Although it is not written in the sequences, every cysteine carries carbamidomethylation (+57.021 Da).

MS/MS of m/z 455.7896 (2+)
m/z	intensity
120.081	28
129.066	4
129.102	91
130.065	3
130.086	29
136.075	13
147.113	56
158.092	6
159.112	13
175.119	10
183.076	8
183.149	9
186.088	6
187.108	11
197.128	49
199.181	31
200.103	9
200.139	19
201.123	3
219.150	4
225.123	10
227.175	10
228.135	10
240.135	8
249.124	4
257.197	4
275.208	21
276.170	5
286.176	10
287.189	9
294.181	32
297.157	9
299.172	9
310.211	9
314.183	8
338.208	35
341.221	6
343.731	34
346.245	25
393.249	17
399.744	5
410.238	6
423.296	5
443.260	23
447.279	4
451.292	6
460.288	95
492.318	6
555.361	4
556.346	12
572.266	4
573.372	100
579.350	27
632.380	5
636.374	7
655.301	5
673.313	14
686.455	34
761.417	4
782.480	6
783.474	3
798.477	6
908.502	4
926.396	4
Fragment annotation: 147.113 is y1 +K, 275.208 is y2 +K, 346.245 is y3 +A, 460.288 is y4 +N, 573.372 is y5 +L, 287.189 is y5^2, 686.455 is y6 +L, 343.731 is y6^2, 225.123 is b2 +[Gln->pyro-Glu]-QL, 338.208 is b3 +L, 451.292 is b4 +L, 636.374 is b6 +NA, 129.102 is y1-H2O, 130.086 is y1-NH3, 257.197 is y2-H2O, 443.260 is y4-NH3, 556.346 is y5-NH3, 197.128 is a2, 310.211 is a3, 423.296 is a4, 447.279 is precursor-NH3^2, 158.092 is int. NA-CO, 186.088 is int. NA, 199.181 is int. LL-CO, 200.139 is int. AK, 227.175 is int. LL, 228.135 is int. LN, 299.172 is int. LNA, 314.183 is int. NAK, 341.221 is int. LLN
Best match: [Gln->pyro-Glu]-QLLLNAKK
How sure: near certain
Modified residues: cyclisation to pyroglutamate on the N-terminus; Elemental formula: C42H75N11O11; Theoretical neutral mass: 909.5648 Da; Error: -0.1 ppm; Explained intensity: 72%; Bonds covered: 6 of 7; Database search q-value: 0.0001; Protein's organism: Dicentrarchus labrax
Probable co-eluting peptide: AQEKDTISVVFK (3+, m/z 455.58): 200.103 is b2, 294.181 is y2, 393.249 is y3, 492.318 is y4, 572.266 is b5, 579.350 is y5, 673.313 is b6

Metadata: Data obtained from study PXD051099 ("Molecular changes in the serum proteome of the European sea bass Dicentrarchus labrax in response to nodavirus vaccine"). Organism of origin: Dicentrarchus labrax. The sample: material: blood serum. For digestion, trypsin was used. Mass spectrometer: Orbitrap Exploris 480.